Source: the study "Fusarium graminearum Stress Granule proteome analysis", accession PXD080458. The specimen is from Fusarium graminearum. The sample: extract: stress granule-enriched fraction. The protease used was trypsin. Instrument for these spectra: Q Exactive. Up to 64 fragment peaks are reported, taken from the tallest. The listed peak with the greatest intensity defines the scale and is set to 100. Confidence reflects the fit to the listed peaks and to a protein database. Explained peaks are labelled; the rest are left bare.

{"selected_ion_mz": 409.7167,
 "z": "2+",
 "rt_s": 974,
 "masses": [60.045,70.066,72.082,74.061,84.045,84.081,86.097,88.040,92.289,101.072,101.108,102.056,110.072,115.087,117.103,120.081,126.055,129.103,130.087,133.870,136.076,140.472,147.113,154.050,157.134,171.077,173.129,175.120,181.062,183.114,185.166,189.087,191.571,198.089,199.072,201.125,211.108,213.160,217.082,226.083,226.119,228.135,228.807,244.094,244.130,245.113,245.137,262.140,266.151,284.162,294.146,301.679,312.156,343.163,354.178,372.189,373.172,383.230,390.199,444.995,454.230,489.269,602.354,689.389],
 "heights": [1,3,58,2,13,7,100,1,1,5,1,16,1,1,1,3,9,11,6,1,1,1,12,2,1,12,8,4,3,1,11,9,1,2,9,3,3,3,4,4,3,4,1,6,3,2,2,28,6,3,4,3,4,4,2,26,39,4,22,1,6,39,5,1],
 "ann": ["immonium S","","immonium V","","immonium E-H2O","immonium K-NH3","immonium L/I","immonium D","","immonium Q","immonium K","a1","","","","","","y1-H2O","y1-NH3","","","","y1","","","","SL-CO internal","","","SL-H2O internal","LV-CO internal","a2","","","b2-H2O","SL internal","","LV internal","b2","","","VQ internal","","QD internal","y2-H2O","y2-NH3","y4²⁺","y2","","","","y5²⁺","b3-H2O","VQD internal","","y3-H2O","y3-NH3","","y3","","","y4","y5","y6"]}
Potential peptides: {"ESLVQDK": "99%"}
Modifications: none; Elemental formula: C34H59N9O14; Bond coverage: 6 of 6; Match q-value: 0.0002; Taxon: Gibberella zeae; Measured neutral mass: 817.419 Da; Stretches of unproven order: none